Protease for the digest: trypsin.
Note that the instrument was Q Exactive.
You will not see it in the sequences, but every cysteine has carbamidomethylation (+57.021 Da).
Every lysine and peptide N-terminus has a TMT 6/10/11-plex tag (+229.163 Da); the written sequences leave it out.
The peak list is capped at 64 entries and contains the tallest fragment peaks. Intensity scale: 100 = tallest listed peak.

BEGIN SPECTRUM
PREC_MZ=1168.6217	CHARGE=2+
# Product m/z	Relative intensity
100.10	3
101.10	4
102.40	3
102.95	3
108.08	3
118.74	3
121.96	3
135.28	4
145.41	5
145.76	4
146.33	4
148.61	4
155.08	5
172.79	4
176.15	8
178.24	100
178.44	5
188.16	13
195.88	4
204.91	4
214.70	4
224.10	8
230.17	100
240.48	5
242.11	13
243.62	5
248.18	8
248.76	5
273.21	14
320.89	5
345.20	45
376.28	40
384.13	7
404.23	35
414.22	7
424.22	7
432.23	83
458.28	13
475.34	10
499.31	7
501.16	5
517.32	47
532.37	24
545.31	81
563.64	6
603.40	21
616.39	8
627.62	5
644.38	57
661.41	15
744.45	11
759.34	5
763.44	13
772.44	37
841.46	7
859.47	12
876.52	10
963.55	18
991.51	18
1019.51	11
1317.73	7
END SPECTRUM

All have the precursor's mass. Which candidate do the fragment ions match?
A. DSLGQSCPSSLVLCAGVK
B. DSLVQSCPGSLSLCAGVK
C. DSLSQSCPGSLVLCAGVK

B (DSLVQSCPGSLSLCAGVK).

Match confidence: 99%
Peaks accounted for: 376.28 y1; 475.34 y2; 532.37 y3; 603.40 y4; 763.44 y5; 876.52 y6; 963.55 y7; 1317.73 y11; 345.20 b1; 432.23 b2; 545.31 b3; 644.38 b4; 772.44 b5; 859.47 b6; 1019.51 b7; 414.22 b2-H2O; 841.46 b6-H2O; 404.23 a2; 517.32 a3; 616.39 a4; 744.45 a5; 991.51 a7; 224.10 internal PGS-H2O; 242.11 internal PGS; 230.17 intact tag